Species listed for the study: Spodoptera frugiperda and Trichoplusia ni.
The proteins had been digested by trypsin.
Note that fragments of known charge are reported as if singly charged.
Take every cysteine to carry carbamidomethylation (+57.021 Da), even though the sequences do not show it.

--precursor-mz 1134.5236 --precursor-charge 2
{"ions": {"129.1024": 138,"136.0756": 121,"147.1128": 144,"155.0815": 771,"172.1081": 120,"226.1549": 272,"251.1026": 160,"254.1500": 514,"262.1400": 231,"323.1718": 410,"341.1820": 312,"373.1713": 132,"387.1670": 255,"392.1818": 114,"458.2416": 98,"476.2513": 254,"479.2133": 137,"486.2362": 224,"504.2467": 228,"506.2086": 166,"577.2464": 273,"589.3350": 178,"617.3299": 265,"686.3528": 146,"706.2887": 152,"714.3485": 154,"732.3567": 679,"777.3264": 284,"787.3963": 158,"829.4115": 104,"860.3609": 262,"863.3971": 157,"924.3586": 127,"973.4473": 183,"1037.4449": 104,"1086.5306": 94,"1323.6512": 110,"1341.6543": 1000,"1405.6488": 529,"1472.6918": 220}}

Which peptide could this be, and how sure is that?
PGVSYLDMPGTLLM[+15.9949]AEADEDK
Estimated confidence: confident, 99%

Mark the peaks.
129.1024,y1-18
136.0756,imm Y
147.1128,y1
155.0815,b2
226.1549,a3
251.1026,int. SY
254.1500,b3
262.1400,y2
323.1718,b4-18
341.1820,b4
373.1713,y3-18
387.1670,int. MPGT
392.1818,int. YLD
476.2513,a5
479.2133,int. SYLD
486.2362,b5-18
504.2467,b5
506.2086,y4
577.2464,y5
589.3350,a6
617.3299,b6
706.2887,y6
714.3485,b7-18
732.3567,b7
777.3264,y7
860.3609,y8-64
863.3971,b8
924.3586,y8
973.4473,y9-64
1037.4449,y9
1086.5306,y10-64
1341.6543,y13-64
1405.6488,y13
1472.6918,y14-64

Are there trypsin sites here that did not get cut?
Count: 0.

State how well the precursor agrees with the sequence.
The deviation from the calculated m/z of 1134.5242 is -0.5 ppm.